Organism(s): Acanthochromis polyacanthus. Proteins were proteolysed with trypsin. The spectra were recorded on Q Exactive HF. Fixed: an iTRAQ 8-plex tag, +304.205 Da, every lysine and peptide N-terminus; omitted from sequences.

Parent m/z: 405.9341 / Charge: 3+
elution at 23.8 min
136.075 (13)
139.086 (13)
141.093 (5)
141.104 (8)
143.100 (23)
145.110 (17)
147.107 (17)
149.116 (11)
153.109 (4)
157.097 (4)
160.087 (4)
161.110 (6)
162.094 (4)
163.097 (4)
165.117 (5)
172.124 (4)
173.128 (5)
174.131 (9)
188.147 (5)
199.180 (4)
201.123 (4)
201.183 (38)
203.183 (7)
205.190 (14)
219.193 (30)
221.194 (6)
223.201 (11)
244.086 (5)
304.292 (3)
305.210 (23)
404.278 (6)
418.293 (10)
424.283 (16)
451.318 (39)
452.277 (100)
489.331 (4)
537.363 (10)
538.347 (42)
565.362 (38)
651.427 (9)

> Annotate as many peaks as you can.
[(538.347, "y4+"), (651.427, "y5+"), (418.293, "b1+"), (565.362, "b2+"), (537.363, "a2+")]

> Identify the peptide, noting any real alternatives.
LFILIHR
Probability: 0.90
Close rivals: none in contention

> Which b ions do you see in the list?
b1 and b2.

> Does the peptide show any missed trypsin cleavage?
No missed sites.

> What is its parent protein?
Lysosomal trafficking regulator (A0A3Q1FPP0), residues 3268 to 3274.